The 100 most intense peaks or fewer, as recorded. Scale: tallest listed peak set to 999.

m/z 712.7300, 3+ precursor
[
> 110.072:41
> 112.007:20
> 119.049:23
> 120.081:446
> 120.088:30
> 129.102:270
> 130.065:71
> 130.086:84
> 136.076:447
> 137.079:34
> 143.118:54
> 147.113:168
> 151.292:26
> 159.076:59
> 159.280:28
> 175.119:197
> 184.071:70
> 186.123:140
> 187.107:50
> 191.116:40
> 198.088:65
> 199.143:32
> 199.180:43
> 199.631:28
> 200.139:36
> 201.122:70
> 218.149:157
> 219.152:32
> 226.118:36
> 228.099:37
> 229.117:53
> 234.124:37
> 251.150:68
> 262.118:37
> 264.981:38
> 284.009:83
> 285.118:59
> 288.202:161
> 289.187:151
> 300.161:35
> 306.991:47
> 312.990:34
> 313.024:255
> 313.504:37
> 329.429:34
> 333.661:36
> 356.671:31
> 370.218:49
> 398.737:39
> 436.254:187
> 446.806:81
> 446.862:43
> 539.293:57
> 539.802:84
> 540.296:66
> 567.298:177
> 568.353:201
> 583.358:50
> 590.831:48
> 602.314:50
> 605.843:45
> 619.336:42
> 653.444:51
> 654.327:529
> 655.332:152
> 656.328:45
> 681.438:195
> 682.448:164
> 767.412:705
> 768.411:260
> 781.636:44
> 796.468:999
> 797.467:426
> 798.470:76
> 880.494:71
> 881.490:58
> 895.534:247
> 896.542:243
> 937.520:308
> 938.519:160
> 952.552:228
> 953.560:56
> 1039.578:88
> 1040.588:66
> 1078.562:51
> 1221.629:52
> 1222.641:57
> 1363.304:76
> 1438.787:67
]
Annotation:
120.08 → immonium F
129.10 → y1-H2O
130.09 → y1-NH3
147.11 → y1
200.14 → y2-H2O
201.12 → y2-NH3
218.15 → y2
219.15 → y2 13C
226.12 → b2-H2O
289.19 → y3
436.25 → y4
539.29 → y11-H2O^2+
567.30 → y5
654.33 → y6
655.33 → y6 13C
767.41 → y7
768.41 → y7 13C
880.49 → y8
881.49 → y8 13C
937.52 → y9
938.52 → y9 13C
1078.56 → y11-NH3
1221.63 → y13-H2O
1222.64 → y13-H2O 13C
Potential peptides:
1. KDKVVLDVGSGTGILSMFAAK - 90%
Elemental formula: C95H162N24O29S
Calculated monoisotopic mass: 2135.1660 Da
Error: +1.0 ppm
Intensity explained: 40%
Cleavages seen: 9 of 20
Precursor neutral mass: 2135.168 Da

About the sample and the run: In terms of species, the sample is from Homo sapiens. For these spectra the fragmentation method was HCD.